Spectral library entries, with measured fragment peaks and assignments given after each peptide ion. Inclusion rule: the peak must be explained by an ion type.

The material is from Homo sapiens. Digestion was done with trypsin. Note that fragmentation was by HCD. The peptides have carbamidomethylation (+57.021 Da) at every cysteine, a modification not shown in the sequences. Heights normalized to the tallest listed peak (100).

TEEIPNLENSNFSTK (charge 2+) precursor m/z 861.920
- 1363.701 = 4 = y12
- 1250.611 = 100 = y11
- 1233.580 = 4 = y11-NH3
- 1232.595 = 3 = y11-H2O
- 1153.563 = 8 = y10
- 1039.526 = 8 = y9
- 926.428 = 12 = y8
- 797.383 = 10 = y7
- 683.343 = 2 = y6
- 682.354 = 6 = y12^2
- 625.808 = 29 = y11^2
- 617.291 = 3 = y11-NH3^2
- 473.229 = 4 = b4
- 454.235 = 2 = EIPN internal
- 445.233 = 11 = a4
- 360.143 = 77 = b3
- 342.131 = 4 = b3-H2O
- 335.195 = 2 = y3
- 243.136 = 2 = EI internal
- 231.099 = 41 = b2
- 215.140 = 7 = EI-CO internal
- 213.088 = 2 = b2-H2O
- 212.104 = 5 = PN internal
- 203.104 = 18 = a2
- 147.114 = 5 = y1
- 130.087 = 2 = y1-NH3
- 129.103 = 9 = y1-H2O
- 120.082 = 3 = imm. F
Posterior probability: 99%

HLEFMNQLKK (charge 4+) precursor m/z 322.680
- 630.397 = 20 = y5
- 613.371 = 7 = y5-NH3
- 527.266 = 11 = b4
- 516.357 = 10 = y4
- 509.259 = 12 = b4-H2O
- 499.328 = 9 = y4-NH3
- 498.345 = 3 = y4-H2O
- 388.295 = 10 = y3
- 381.225 = 30 = y6^2
- 380.195 = 29 = b3
- 374.151 = 5 = MNQ internal
- 372.708 = 2 = y6-NH3^2
- 362.185 = 66 = b3-H2O
- 356.194 = 7 = NQL internal
- 315.702 = 21 = y5^2
- 307.189 = 8 = y5-NH3^2
- 275.210 = 8 = y2
- 257.197 = 2 = y2-H2O
- 251.152 = 78 = b2
- 246.092 = 2 = MN internal
- 243.112 = 13 = NQ internal
- 242.188 = 6 = LK internal
- 223.157 = 28 = a2
- 147.114 = 13 = y1
- 130.087 = 10 = y1-NH3
- 129.103 = 28 = y1-H2O
- 120.082 = 100 = imm. F
- 110.072 = 32 = imm. H
Posterior probability: 99%

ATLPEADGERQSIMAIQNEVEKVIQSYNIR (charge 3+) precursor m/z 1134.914
- 1719.894 = 19 = y14
- 1702.869 = 11 = y14-NH3
- 1683.824 = 26 = b16
- 1655.838 = 11 = a16
- 1591.833 = 29 = y13
- 1570.746 = 23 = b15
- 1559.778 = 96 = y27^2+i
- 1559.278 = 46 = y27^2
- 1550.765 = 17 = y27-NH3^2
- 1542.756 = 11 = a15
- 1499.705 = 18 = b14
- 1477.792 = 17 = y12
- 1368.662 = 18 = b13
- 1353.203 = 15 = y23^2
- 1348.752 = 39 = y11
- 1340.679 = 9 = a13
- 1249.683 = 69 = y10
- 1129.237 = 19 = parent-NH3^3
- 1120.643 = 50 = y9
- 1039.853 = 26 = y27^3
- 992.546 = 79 = y8
- 916.992 = 8 = y15^2
- 893.479 = 100 = y7
- 860.451 = 8 = y14^2
- 851.939 = 9 = y14-NH3^2
- 796.421 = 9 = y13^2
- 785.876 = 11 = b15^2
- 780.396 = 57 = y6
- 776.867 = 9 = b15-H2O^2
- 652.337 = 33 = y5
- 625.347 = 10 = y10^2
- 565.306 = 10 = y4
- 560.823 = 19 = y9^2
- 413.164 = 15 = PEAD internal
- 372.149 = 14 = QNE internal
- 298.138 = 11 = PEA internal
- 288.201 = 20 = y2
- 268.164 = 41 = b3-H2O
- 244.091 = 8 = NE internal
- 243.107 = 9 = QN internal
- 227.101 = 11 = PE internal
- 175.118 = 19 = y1
- 173.091 = 22 = b2
- 136.075 = 8 = imm. Y
Posterior probability: 99%

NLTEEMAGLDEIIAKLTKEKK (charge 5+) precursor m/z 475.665
- 1058.688 = 22 = y9
- 945.602 = 35 = y8
- 927.597 = 7 = y8-H2O
- 874.565 = 19 = y7
- 793.477 = 21 = y14^2
- 765.465 = 11 = y13^2+i
- 764.964 = 11 = y13^2
- 746.473 = 30 = y6
- 728.463 = 7 = y6-H2O
- 718.304 = 9 = b6
- 708.422 = 100 = y12^2
- 699.419 = 15 = y12-H2O^2
- 650.910 = 25 = y11^2
- 641.905 = 13 = y11-H2O^2
- 633.390 = 22 = y5
- 587.263 = 35 = b5
- 586.387 = 32 = y10^2
- 570.234 = 10 = b5-NH3
- 569.254 = 14 = b5-H2O
- 529.847 = 48 = y9^2
- 520.842 = 9 = y9-H2O^2
- 473.306 = 26 = y8^2
- 472.951 = 10 = y12^3+i
- 472.618 = 7 = y12^3
- 471.242 = 10 = LDEI internal
- 458.220 = 12 = b4
- 440.210 = 18 = b4-H2O
- 437.786 = 11 = y7^2
- 415.179 = 13 = GLDE internal
- 404.248 = 8 = y3
- 386.237 = 7 = y3-H2O
- 360.138 = 32 = TEE internal
- 358.159 = 37 = LDE internal
- 342.127 = 8 = TEE-H2O internal
- 329.180 = 10 = b3
- 312.153 = 8 = b3-NH3
- 311.170 = 21 = b3-H2O
- 286.138 = 14 = GLD internal
- 275.206 = 22 = y2
- 259.091 = 7 = EE internal
- 245.075 = 49 = DE internal
- 231.096 = 17 = TE internal
- 229.117 = 9 = LD internal
- 228.133 = 28 = b2
- 217.080 = 22 = DE-CO internal
- 215.138 = 9 = LT internal
- 203.101 = 8 = TE-CO internal
- 200.138 = 54 = a2
- 171.112 = 18 = GL internal
- 147.112 = 17 = y1
- 143.117 = 89 = GL-CO internal
- 130.085 = 9 = y1-NH3
- 129.101 = 41 = y1-H2O
Posterior probability: 99%